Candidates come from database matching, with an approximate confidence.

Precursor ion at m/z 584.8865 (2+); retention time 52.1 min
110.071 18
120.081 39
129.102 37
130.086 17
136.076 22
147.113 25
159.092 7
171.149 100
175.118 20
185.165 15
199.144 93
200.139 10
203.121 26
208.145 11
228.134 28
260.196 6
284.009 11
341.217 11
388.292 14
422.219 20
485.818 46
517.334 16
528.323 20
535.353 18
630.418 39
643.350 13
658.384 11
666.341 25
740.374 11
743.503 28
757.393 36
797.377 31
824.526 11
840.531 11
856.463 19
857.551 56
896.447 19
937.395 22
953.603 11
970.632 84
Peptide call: VVLNLIEKLK (confident, 99%)
Molecular formula: C55H101N13O14 | Mass error: -0.6 ppm | Bonds covered: 9 of 9 | Taxon: Homo sapiens
What each peak is:
110.071 18 ?
120.081 39 ?
129.102 37 y1-H2O
130.086 17 y1-NH3
136.076 22 ?
147.113 25 y1
159.092 7 ?
171.149 100 a2
175.118 20 ?
185.165 15 ?
199.144 93 b2
200.139 10 int. LN-CO
203.121 26 ?
208.145 11 ?
228.134 28 int. LN
260.196 6 y2
284.009 11 ?
341.217 11 int. LNL
388.292 14 y3
422.219 20 ?
485.818 46 y8++
517.334 16 y4
528.323 20 ?
535.353 18 y9++
630.418 39 y5
643.350 13 ?
658.384 11 ?
666.341 25 ?
740.374 11 ?
743.503 28 y6
757.393 36 ?
797.377 31 ?
824.526 11 ?
840.531 11 ?
856.463 19 ?
857.551 56 y7
896.447 19 ?
937.395 22 ?
953.603 11 y8-NH3
970.632 84 y8

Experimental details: The specimen is from Homo sapiens. The digesting enzyme was trypsin. The technique used to fragment the peptides was HCD.